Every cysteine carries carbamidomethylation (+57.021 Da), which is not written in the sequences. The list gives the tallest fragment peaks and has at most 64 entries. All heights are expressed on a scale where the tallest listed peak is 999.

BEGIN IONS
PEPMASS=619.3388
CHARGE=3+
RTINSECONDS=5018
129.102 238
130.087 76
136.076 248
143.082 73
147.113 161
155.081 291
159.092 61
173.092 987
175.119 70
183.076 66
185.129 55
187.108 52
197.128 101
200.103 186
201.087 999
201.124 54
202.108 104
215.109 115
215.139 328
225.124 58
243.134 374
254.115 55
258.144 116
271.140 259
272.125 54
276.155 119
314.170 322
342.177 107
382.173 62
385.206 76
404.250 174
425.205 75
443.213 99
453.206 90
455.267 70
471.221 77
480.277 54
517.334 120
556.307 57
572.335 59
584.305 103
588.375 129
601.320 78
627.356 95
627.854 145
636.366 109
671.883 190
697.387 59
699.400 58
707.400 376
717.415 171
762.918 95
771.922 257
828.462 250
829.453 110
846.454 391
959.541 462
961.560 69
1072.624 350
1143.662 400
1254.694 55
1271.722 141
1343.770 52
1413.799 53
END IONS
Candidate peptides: {"AELEAAQALLEEALKEK": 0.99}
PTMs: none | Elemental formula: C81H138N20O29 | Precursor mass error: +0.4 ppm | Share of listed intensity explained: 82% | Protein: Uncharacterized protein (Esi_0182_0014, D8LGX5) | Precursor neutral mass: 1854.995 Da
Identified fragments: 129.102: y1-H2O, 130.087: y1-NH3, 143.082: int AA, 147.113: y1, 173.092: a2, 183.076: b2-H2O, 185.129: int AL, 200.103: int AQ, 201.087: b2, 215.139: int EL-CO, 225.124: int EL-H2O, 243.134: int EL, 254.115: int EAA-H2O, 258.144: y2-H2O, 271.140: int AAQ, 272.125: int EAA, 276.155: y2, 314.170: b3, 342.177: int AAQA, 385.206: int LEAA, 404.250: y3, 425.205: b4-H2O, 443.213: b4, 480.277: y8^2, 517.334: y4, 572.335: y10^2, 588.375: y5, 627.356: y11-H2O^2, 627.854: y11-NH3^2, 636.366: y11^2, 671.883: y12^2, 699.400: y6-H2O, 707.400: y13^2, 717.415: y6, 762.918: y14-H2O^2, 771.922: y14^2, 828.462: y15^2, 846.454: y7, 959.541: y8, 1072.624: y9, 1143.662: y10, 1254.694: y11-NH3, 1271.722: y11, 1413.799: y13

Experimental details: Material from Ectocarpus siliculosus was analysed. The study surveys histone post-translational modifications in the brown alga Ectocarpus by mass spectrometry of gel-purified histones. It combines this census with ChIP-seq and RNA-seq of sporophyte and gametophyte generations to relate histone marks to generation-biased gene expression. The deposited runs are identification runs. Experimental condition: strain: Ec32; material: histones from isolated nuclei; extract: acid-extracted histones, SDS-PAGE gel band, protease digest. Protein cleavage by trypsin. MS instrument: Q Exactive HF-X | fragmentation: HCD.